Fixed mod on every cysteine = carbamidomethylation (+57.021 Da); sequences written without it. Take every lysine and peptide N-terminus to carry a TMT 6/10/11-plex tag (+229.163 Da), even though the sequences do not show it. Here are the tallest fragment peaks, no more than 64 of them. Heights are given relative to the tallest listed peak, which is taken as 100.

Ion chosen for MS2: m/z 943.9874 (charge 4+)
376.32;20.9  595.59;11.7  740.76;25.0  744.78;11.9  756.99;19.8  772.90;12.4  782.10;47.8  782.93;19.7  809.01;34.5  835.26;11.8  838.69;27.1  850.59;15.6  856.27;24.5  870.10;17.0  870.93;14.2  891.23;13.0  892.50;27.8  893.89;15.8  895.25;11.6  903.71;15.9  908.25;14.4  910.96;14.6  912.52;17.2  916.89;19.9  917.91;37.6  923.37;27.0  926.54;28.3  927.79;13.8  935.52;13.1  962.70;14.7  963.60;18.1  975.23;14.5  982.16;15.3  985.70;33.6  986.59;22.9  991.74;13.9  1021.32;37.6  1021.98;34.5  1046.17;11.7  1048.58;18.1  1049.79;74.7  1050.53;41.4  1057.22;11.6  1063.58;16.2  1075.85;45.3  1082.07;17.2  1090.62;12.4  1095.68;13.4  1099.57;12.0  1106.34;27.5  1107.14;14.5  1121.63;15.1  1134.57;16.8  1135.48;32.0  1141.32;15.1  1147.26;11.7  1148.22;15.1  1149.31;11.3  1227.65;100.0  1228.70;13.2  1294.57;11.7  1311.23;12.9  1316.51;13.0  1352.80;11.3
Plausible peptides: {"QAFTDVATGSLGQGLGAACGMAYTGKYFDK": "probable"}
Modified residues: only the fixed ones
Molecular formula: C159[13C]12H265N38[15N]3O50S2
Theoretical neutral mass: 3771.9209 Da
Precursor error: -0.1 ppm
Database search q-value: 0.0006
Source protein: Transketolase (TKT, P29401)
Location: 115-144
Species: Homo sapiens
Neutral mass: 3771.920 Da
Assigned peaks:
y1 376.32
y17+++ 756.99
b14++ 782.10
b15++ 838.69
y20+++ 856.27
y11++ 870.10
b7 962.70
y13++ 985.70
y14++ 1021.32
y15++ 1049.79
b8 1063.58
y16++ 1106.34
y17++ 1134.57

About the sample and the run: The biological source of the sample is Homo sapiens. Recorded for this sample: fraction: 2. Digestion: trypsin. Spectra were recorded on Orbitrap Fusion Lumos using CID fragmentation. Expect fragment mass errors of up to 0.5 m/z.